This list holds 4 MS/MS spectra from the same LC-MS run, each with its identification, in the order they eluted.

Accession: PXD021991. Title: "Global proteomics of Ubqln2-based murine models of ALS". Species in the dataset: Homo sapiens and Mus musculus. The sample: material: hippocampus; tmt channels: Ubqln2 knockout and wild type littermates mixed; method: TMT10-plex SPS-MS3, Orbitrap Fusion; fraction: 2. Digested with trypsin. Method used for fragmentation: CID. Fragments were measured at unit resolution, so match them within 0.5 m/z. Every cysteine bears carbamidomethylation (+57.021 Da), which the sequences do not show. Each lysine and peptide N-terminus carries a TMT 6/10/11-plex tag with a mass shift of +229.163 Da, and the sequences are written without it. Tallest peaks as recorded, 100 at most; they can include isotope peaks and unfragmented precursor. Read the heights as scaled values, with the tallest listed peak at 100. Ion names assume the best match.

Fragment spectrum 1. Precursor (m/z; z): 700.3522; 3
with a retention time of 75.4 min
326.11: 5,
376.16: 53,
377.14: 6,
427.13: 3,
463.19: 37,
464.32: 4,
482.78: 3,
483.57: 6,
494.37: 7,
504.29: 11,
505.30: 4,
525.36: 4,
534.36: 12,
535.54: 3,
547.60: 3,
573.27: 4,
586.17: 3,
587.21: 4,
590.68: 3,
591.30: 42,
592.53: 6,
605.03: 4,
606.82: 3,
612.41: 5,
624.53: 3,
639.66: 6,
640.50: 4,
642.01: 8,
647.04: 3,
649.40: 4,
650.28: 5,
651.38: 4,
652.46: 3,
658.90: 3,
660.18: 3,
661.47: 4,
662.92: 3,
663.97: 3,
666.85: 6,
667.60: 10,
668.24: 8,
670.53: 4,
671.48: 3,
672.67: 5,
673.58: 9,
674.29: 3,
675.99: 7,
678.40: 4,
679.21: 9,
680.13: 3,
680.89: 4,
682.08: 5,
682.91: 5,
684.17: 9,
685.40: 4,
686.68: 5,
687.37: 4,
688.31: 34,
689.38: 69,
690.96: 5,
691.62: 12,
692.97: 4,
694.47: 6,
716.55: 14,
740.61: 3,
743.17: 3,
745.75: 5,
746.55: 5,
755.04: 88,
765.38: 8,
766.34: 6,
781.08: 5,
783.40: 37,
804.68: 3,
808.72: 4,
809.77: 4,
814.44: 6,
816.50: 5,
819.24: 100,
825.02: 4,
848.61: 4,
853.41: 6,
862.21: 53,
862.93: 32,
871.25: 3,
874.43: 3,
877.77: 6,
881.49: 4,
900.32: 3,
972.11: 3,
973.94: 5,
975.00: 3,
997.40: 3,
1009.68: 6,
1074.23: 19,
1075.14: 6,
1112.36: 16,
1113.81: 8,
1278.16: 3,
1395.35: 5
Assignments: y1 (376.16), y2 (463.19), y3 (534.36), y4 (591.30), y8++ (494.37), b4 (650.28), b7 (997.40), b8 (1112.36), b12++ (755.04), b13++ (783.40), b14++ (819.24), b15++ (862.21), y4-H2O (573.27), y5-NH3 (687.37), y12-H2O++ (716.55), b11-H2O++ (689.38), y1 13C (377.14), y2 13C (464.32), y3 13C (535.54)
Best candidate: MSDSMDTDPSVLGASK
Estimated confidence: 99%
Lower-ranked matches: -
Calculated mass: 2098.0328 Da; Residues whose order the peaks leave open: M1-S4, M5-T7, P9-L12

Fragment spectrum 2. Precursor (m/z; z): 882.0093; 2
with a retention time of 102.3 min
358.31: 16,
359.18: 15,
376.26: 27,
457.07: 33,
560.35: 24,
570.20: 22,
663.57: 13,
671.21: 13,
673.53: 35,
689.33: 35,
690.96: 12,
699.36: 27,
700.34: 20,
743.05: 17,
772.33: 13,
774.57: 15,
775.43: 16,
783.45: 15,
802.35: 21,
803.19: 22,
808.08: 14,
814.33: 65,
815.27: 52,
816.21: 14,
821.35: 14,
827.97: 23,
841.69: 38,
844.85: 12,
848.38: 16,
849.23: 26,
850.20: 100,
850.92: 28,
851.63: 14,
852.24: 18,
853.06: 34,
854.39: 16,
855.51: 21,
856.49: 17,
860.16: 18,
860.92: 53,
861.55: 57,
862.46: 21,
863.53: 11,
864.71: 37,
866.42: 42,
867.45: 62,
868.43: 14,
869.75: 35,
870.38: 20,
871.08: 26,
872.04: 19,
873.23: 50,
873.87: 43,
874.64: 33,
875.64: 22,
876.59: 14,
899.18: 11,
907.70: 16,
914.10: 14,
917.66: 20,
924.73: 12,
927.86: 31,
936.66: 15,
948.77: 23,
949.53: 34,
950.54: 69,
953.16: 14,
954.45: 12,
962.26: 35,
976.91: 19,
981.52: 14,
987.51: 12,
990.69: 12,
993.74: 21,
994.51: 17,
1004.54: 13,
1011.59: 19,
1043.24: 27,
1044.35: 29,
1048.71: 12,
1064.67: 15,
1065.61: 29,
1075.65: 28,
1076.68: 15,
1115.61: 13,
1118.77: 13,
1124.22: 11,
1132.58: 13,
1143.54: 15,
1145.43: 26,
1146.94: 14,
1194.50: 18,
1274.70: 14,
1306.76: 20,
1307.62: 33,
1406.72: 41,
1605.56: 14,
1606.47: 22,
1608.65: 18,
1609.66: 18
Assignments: y1 (376.26), y4 (689.33), y5 (802.35), y6 (949.53), y7 (1064.67), y9 (1306.76), b2 (457.07), b3 (570.20), b4 (699.36), b5 (814.33), b8 (1145.43), b1 or y1-H2O (358.31), a4 or y4-H2O (671.21), precursor-H2O++ (873.23), precursor-NH3++ (873.87)
Best candidate: QVIEDFIAQNK
Estimated confidence: 90%
Lower-ranked matches: -
Calculated mass: 1762.0031 Da; Residues whose order the peaks leave open: Q1-V2, Q9-N10

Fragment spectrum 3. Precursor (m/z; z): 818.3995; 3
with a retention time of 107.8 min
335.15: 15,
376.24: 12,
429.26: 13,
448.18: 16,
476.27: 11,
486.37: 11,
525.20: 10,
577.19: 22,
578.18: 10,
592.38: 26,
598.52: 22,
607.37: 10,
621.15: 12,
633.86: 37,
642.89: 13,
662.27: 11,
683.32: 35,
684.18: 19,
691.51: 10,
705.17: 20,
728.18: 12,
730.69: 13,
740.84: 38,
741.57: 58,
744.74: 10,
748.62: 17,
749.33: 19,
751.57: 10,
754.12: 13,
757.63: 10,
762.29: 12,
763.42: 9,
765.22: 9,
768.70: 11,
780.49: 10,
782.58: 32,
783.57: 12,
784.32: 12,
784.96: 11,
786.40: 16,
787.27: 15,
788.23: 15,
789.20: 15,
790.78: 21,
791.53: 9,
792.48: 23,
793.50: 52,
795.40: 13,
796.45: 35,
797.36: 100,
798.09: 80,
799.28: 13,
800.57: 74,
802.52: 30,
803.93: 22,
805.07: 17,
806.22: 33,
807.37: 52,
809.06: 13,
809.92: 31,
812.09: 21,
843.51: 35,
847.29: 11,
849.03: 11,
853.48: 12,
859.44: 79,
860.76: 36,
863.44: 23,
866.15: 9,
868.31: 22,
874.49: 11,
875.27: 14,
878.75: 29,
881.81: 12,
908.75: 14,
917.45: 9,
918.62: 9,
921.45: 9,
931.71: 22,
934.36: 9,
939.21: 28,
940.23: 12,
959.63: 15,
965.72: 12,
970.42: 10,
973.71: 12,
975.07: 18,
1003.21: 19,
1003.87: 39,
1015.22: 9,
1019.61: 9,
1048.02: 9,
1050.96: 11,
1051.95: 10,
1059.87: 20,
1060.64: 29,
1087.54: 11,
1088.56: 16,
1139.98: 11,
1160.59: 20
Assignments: y2 (335.15), y3 (448.18), y4 (577.19), y6 (868.31), y14++ (806.22), y15++ (863.44), b7 (843.51), b11++ (607.37), b12++ (642.89), b15++ (793.50), b18++ (1003.87), b12-H2O++ (633.86), b17++ or y7 (939.21), y4 13C (578.18)
Best candidate: LSGLGADPSADATEAYQELCR
Estimated confidence: 99%
Lower-ranked matches: -
Calculated mass: 2452.1743 Da; Residues whose order the peaks leave open: L1-A6, P8-D11, T13-A15, Y16-Q17, C20-R21

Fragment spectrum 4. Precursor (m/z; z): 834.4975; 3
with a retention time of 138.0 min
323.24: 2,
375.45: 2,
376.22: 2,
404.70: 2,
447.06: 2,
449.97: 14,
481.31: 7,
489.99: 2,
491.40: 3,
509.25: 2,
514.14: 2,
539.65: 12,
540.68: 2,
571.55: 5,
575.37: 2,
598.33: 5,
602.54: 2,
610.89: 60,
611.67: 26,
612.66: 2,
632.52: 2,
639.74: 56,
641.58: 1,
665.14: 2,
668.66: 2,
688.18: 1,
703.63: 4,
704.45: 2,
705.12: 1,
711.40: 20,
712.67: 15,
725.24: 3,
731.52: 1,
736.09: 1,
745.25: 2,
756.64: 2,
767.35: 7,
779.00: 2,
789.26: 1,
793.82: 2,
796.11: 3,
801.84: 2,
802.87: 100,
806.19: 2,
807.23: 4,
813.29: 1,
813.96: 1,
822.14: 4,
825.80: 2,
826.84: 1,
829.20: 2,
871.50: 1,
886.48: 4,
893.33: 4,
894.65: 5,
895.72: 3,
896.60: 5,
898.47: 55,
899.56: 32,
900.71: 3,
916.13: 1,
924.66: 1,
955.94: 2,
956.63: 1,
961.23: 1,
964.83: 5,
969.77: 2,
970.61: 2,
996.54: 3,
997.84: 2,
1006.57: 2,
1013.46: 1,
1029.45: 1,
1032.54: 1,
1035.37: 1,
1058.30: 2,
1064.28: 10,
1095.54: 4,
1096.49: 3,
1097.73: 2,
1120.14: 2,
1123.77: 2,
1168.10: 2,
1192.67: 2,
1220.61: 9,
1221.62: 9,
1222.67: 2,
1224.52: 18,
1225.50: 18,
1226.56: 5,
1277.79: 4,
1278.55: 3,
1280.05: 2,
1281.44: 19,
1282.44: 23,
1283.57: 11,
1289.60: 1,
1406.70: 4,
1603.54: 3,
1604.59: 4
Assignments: y1 (376.22), y3 (575.37), y6 (898.47), y6++ (449.97), y9 (1123.77), y10 (1220.61), y10++ (610.89), y11 (1277.79), y11++ (639.74), y12 (1406.70), b4 (598.33), b5 (711.40), b8 (996.54), b9 (1095.54), b10 (1224.52), b11 (1281.44), b15++ (802.87), y6 13C (899.56), b9 13C (1096.49), b10 13C (1225.50)
Best candidate: SPALLPSTVEGPPGAPLLQAK
Estimated confidence: 99%
Lower-ranked matches: -
Calculated mass: 2500.4671 Da; Residues whose order the peaks leave open: S1-L4, P6-T8, P13-A15, P16-L18, Q19-A20